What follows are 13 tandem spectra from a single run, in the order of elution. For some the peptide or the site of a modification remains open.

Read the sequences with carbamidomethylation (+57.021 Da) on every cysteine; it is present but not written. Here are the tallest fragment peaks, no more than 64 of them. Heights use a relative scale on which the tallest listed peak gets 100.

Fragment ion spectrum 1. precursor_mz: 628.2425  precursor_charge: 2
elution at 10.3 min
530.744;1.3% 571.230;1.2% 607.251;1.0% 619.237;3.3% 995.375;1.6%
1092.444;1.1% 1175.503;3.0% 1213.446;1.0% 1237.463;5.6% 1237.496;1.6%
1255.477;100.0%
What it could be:
  DRDGYSY[+79.9663]GSR (outside chance, 25%)
  DRDGYS[+79.9663]YGSR (outside chance, 20%)
  DRDGYSYGS[+79.9663]R (outside chance, 15%)
Measured neutral mass: 1254.470 Da
Fragment ions (first sequence):
607.251	b5
619.237	prec-H2O²⁺
1255.477	prec

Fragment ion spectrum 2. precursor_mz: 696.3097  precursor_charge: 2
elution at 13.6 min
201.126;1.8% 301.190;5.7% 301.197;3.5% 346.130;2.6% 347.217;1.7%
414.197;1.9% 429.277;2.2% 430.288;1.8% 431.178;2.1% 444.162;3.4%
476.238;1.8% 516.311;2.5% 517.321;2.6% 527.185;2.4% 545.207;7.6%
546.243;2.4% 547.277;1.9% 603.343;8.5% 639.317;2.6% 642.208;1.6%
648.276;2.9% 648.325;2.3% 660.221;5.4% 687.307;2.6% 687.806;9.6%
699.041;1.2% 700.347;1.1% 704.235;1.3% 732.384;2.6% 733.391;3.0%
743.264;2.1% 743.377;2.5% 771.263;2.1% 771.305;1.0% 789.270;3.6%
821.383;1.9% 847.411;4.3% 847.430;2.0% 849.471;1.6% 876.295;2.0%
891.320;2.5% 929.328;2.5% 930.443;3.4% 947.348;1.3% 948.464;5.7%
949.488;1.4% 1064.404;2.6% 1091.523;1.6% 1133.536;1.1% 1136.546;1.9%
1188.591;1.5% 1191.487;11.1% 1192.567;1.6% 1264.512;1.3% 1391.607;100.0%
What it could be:
  SLY[+79.9663]TDESSKPGK (secure, 99%)
Mass error: +2.2 ppm
From protein: Nucleolar and spindle-associated protein 1 (NUSAP1, Q9BXS6)
Measured neutral mass: 1390.605 Da
Fragment ions:
201.126	b2
301.190	y3
429.277	y4
516.311	y5
527.185	b4-H2O
545.207	b4
603.343	y6
642.208	b5-H2O
660.221	b5
687.307	prec-H2O²⁺
687.806	prec-NH3²⁺
732.384	y7
771.263	b6-H2O
789.270	b6
847.411	y8
876.295	b7
930.443	y9-H2O
948.464	y9
1191.487	y10
1391.607	prec

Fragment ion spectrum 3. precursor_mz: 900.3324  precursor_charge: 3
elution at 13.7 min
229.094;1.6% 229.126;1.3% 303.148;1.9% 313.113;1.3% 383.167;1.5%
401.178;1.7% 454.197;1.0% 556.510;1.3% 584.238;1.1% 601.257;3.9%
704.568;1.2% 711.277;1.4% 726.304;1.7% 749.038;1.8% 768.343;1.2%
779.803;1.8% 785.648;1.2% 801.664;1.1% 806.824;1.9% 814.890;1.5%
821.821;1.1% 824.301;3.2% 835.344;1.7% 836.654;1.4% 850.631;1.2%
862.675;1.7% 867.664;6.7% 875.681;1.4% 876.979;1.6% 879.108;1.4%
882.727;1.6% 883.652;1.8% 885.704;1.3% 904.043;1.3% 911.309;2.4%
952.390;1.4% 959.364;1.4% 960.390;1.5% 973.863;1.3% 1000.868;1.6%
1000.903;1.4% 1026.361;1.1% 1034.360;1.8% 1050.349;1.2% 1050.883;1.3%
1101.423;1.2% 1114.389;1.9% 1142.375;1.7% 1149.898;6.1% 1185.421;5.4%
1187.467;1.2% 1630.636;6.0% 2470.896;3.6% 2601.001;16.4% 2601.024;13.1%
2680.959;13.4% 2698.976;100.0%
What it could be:
  NNTAAET[+79.9663]EDDESDGEDRGGGTS[+79.9663]GVR (uncertain, 45%)
  NNTAAET[+79.9663]EDDESDGEDRGGGT[+79.9663]SGVR (outside chance, 25%)
  NNTAAET[+79.9663]EDDES[+79.9663]DGEDRGGGTSGVR (outside chance, 20%)
From protein: Isoform 2 of Nipped-B-like protein (NIPBL, Q6KC79-2)
Measured neutral mass: 2697.975 Da
Fragment ions (first sequence):
229.094	b2
313.113	b3-NH3
383.167	b4-H2O
401.178	b4
454.197	b5-H2O
584.238	b6-NH3
601.257	b6
779.803	y15²⁺
824.301	y23³⁺
867.664	prec-H3PO4³⁺
911.309	b8
959.364	y18²⁺
1000.868	y19-H3PO4²⁺
1026.361	b9
1050.883	b20²⁺
1114.389	y20²⁺
1149.898	y21²⁺
1185.421	y22²⁺
2470.896	y23
2698.976	prec

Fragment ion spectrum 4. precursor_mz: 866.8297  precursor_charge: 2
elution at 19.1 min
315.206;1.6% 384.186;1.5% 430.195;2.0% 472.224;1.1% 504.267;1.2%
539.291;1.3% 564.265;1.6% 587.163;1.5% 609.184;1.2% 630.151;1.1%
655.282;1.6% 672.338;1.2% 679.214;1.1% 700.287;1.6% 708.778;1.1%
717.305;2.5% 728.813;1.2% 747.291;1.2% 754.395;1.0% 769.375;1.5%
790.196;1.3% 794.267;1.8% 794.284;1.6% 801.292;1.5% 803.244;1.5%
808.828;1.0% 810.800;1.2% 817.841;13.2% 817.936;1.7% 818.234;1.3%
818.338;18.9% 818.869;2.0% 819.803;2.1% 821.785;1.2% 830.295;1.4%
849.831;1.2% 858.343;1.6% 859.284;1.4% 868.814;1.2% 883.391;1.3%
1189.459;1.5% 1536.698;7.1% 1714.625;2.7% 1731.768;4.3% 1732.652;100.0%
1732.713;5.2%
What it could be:
  GSGDISS[+79.9663]DS[+79.9663]IDHSPAK (outside chance, 25%)
  GSGDIS[+79.9663]SDS[+79.9663]IDHSPAK (outside chance, 20%)
  GSGDISS[+79.9663]DSIDHS[+79.9663]PAK (outside chance, 10%)
  GSGDIS[+79.9663]S[+79.9663]DSIDHSPAK (outside chance, 10%)
Measured neutral mass: 1731.645 Da
Fragment ions (first sequence):
315.206	y3
430.195	b5
539.291	y5
708.778	y12²⁺
717.305	y13-H3PO4²⁺
817.841	prec-H3PO4²⁺
818.338	prec-H3PO4²⁺ M+1
1732.652	prec

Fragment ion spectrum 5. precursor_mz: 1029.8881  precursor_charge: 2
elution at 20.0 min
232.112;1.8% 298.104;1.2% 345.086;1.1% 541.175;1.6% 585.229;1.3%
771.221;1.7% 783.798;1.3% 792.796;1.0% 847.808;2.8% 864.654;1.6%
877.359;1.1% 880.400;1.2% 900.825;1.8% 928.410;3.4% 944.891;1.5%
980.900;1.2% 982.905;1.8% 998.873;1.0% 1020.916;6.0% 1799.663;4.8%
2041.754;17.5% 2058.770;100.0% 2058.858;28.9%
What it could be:
  CVTDPAY[+79.9663]EDVNNCHER (uncertain, 45%)
  CVT[+79.9663]DPAYEDVNNCHER (outside chance, 15%)
Measured neutral mass: 2057.762 Da
Fragment ions (first sequence):
232.112	a2
783.798	y12-NH3²⁺
928.410	y7
980.900	prec-H3PO4²⁺
1799.663	y14
2058.770	prec

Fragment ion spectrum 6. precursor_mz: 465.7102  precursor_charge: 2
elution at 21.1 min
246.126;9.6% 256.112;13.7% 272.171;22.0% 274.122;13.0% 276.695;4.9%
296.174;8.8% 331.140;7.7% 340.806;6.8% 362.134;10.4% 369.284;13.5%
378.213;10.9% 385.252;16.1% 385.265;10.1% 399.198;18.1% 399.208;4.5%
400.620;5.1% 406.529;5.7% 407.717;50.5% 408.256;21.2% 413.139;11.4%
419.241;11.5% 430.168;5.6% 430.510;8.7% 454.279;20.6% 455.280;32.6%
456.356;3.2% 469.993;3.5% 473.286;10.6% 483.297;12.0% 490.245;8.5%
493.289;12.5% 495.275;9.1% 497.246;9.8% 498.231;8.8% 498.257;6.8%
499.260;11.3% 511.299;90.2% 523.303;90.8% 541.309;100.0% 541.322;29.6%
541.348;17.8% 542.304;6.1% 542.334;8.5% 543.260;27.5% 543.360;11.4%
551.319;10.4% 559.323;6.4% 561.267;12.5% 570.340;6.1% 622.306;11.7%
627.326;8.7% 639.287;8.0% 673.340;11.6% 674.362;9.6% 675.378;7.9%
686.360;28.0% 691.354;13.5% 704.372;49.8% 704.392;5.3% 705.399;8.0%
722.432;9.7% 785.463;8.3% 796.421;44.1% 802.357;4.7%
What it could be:
  QYSS[+79.9663]LPR (probable, 95%)
Mass error: +5.4 ppm
From protein: Partitioning defective 3 homolog (PARD3, Q8TEW0)
Measured neutral mass: 929.406 Da
Fragment ions:
272.171	y2
274.122	b2-H2O
362.134	b3-NH3
385.252	y3
454.279	y4-H3PO4
541.309	y5-H3PO4
561.267	b5-H3PO4
639.287	y5
704.372	y6-H3PO4
802.357	y6

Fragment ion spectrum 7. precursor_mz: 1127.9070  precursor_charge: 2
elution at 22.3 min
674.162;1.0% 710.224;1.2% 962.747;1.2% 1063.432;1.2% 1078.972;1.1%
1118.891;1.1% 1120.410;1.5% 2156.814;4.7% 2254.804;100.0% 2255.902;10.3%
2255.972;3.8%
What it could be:
  AGEEDEGEEDSDSDY[+79.9663]EISAK (outside chance, 20%)
  AGEEDEGEEDSDSDYEIS[+79.9663]AK (outside chance, 15%)
  AGEEDEGEEDSDS[+79.9663]DYEISAK (outside chance, 10%)
  AGEEDEGEEDS[+79.9663]DSDYEISAK (outside chance, 10%)
Measured neutral mass: 2253.799 Da
Fragment ions (first sequence):
1118.891	prec-H2O²⁺
2254.804	prec

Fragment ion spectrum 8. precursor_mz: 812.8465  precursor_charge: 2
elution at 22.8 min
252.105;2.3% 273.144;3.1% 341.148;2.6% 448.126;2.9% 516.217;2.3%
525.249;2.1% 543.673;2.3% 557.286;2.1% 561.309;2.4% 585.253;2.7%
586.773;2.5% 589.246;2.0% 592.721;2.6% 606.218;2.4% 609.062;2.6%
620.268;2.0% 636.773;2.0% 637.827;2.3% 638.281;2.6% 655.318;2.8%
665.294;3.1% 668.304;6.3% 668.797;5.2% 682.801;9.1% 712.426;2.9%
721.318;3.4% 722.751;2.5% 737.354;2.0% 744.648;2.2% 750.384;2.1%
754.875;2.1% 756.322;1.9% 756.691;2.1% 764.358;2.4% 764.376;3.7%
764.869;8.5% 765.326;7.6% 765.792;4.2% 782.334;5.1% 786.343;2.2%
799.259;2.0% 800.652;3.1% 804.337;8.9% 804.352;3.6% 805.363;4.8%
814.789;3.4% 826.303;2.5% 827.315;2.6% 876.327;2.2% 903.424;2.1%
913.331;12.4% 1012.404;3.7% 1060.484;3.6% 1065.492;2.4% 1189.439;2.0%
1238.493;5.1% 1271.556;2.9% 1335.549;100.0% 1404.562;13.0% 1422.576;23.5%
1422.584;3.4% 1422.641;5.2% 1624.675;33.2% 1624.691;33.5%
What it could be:
  TTSPPEVSGYSY[+79.9663]EK (probable, 95%)
Mass error: +4.9 ppm
From protein: Microtubule-associated protein 1B (MAP1B, P46821)
Measured neutral mass: 1623.678 Da
Fragment ions:
606.218	y4
804.337	prec-NH3²⁺
826.303	y6
913.331	y7
1012.404	y8
1238.493	y10
1335.549	y11
1404.562	y12-H2O
1422.584	y12
1624.675	prec

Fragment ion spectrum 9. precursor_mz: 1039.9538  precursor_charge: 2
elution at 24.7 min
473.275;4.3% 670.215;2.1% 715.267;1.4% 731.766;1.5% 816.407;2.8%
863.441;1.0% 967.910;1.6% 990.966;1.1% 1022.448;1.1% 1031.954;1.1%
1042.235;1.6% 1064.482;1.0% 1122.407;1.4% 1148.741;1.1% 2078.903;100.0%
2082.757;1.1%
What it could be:
  KLY[+79.9663]DDCSSTIVEDPQTK (uncertain, 50%)
Measured neutral mass: 2077.893 Da
Fragment ions:
473.275	y4
715.267	b5
816.407	y7
990.966	prec-H3PO4²⁺
2078.903	prec

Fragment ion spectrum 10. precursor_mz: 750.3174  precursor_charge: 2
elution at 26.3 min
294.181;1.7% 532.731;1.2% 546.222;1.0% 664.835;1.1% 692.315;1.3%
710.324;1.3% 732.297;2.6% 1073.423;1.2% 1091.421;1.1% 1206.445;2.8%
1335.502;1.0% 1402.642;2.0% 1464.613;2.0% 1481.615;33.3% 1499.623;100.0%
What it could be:
  EEY[+79.9663]RGFTQDFK (uncertain, 60%)
Measured neutral mass: 1498.620 Da
Fragment ions:
294.181	y2
546.222	b8²⁺
1073.423	b8-H2O
1091.421	b8
1206.445	b9
1335.502	b10-H2O
1499.623	prec

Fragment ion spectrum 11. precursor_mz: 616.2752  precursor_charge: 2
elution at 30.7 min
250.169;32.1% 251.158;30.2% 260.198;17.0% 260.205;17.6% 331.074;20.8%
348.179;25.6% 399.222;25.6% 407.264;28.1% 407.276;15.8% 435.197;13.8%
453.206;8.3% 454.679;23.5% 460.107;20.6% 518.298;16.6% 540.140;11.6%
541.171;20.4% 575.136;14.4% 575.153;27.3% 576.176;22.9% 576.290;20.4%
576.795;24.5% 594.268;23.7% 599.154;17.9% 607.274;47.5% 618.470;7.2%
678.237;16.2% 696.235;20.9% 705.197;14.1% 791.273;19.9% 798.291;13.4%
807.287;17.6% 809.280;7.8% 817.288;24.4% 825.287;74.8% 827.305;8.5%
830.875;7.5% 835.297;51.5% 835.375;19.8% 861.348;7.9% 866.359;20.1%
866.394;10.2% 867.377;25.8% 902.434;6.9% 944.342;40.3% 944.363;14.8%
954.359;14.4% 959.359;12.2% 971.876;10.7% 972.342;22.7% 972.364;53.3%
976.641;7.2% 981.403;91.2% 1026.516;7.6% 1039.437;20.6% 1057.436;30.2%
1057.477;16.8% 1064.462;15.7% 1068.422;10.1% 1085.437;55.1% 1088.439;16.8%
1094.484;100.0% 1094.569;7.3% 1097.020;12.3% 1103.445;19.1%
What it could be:
  HLDSY[+79.9663]EFLK (secure, 99%)
Mass error: +3.0 ppm
From protein: Centromere protein R (ITGB3BP, Q13352)
Measured neutral mass: 1230.536 Da
Fragment ions:
260.198	y2
407.264	y3
435.197	b4-H2O
453.206	b4
460.107	int(SY[+79.9663]E)
518.298	y4-H2O
575.136	int(DSY[+79.9663]E)
607.274	prec-H2O²⁺
678.237	b5-H2O
696.235	b5
807.287	b6-H2O
825.287	b6
866.359	y6
972.342	b7
981.403	y7
1057.436	a8
1085.437	b8
1094.484	y8

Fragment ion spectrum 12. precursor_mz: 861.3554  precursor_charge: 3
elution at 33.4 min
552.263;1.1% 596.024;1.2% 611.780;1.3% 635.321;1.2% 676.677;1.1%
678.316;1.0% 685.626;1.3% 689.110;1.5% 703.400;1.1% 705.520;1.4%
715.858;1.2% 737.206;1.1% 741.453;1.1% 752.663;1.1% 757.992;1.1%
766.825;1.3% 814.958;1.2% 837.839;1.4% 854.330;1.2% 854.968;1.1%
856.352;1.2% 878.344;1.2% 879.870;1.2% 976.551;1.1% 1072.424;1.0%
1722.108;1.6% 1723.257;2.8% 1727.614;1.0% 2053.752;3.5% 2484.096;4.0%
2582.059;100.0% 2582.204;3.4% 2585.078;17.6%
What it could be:
  VNSNGKES[+79.9663]PGSSEFFQEAVS[+79.9663]HGK (outside chance, 20%)
  VNS[+79.9663]NGKESPGSSEFFQEAVS[+79.9663]HGK (outside chance, 10%)
  VNSNGKES[+79.9663]PGSS[+79.9663]EFFQEAVSHGK (outside chance, 5%)
  VNSNGKES[+79.9663]PGS[+79.9663]SEFFQEAVSHGK (outside chance, 5%)
Measured neutral mass: 2581.044 Da
Fragment ions (first sequence):
766.825	y13²⁺
878.344	b8-H2O
879.870	b16-NH3²⁺
2582.059	prec

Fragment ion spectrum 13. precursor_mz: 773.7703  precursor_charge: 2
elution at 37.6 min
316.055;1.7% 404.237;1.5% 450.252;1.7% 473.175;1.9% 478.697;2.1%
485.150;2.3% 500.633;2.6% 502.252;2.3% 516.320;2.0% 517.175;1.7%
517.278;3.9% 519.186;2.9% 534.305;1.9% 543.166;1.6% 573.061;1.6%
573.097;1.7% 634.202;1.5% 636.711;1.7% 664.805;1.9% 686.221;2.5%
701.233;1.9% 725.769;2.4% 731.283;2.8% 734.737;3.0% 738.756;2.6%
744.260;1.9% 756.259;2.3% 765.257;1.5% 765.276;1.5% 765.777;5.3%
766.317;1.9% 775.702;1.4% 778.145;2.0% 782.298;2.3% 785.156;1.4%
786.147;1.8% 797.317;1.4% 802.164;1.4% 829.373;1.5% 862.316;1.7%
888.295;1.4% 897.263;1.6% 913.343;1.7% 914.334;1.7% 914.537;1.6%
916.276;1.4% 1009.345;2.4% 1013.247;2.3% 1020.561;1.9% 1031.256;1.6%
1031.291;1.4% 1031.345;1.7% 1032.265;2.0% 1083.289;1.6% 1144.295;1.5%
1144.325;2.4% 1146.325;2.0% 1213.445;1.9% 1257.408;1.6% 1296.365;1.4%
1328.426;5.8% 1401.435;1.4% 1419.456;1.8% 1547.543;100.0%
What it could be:
  NNMLQT[+79.9663]MDY[+79.9663]EK (probable, 90%)
Mass error: -1.4 ppm
From protein: Zinc finger protein 518A (ZNF518A, Q6AHZ1)
Measured neutral mass: 1545.526 Da
Fragment ions:
519.186	y3
634.202	y4
765.257	y5
765.276	b6-NH3
782.298	b6
913.343	b7

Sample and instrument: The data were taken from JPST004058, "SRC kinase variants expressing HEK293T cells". Organism of origin: Homo sapiens. Sample details: strain: HEK293T; material: cell lysate; extract: TiO2 phosphopeptide enrichment. Digestion: trypsin.